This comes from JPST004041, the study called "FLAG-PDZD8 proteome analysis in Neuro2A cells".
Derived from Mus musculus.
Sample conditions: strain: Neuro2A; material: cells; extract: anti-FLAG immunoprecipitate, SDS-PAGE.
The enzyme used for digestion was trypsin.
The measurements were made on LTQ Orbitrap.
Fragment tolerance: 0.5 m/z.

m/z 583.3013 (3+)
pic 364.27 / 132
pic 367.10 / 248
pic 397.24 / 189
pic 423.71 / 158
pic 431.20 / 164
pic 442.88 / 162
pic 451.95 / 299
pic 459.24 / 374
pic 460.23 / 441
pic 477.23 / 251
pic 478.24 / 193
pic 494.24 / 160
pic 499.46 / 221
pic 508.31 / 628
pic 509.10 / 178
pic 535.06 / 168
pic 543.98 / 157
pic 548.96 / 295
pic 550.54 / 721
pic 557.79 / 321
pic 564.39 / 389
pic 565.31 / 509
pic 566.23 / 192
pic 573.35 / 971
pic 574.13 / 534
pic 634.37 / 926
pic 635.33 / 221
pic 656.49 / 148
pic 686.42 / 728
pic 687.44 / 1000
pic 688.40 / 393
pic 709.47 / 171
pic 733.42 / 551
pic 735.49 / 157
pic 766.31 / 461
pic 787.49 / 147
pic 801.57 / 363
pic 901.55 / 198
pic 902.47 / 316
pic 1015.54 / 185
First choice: TDTRAEIDLVC[Propionamide]ELAK
Match confidence: very likely
Could also be: none close
Mods: propionamide on C11
Molecular formula: C73H126N20O27S
Theoretical neutral mass: 1746.8822 Da
Explained intensity: 42%
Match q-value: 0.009
Protein: Monofunctional C1-tetrahydrofolate synthase, mitochondrial (Mthfd1l, Q3V3R1)
Location: 803-817
Species: Mus musculus
Neutral mass: 1746.882 Da
Annotated peaks: y4 = 460.23; y5 = 634.37; y6 = 733.42; y7 2+ = 423.71; b7 = 787.49; b8 = 902.47; b8 2+ = 451.95; b9 = 1015.54; b9 2+ = 508.31; b10 2+ = 557.79; b12 2+ = 709.47; b14 2+ = 801.57; b8-H2O 2+ = 442.88; b9-H2O 2+ = 499.46; b10-H2O 2+ = 548.96; y13 2+ or b13 2+ = 766.31; y5 M+1 = 635.33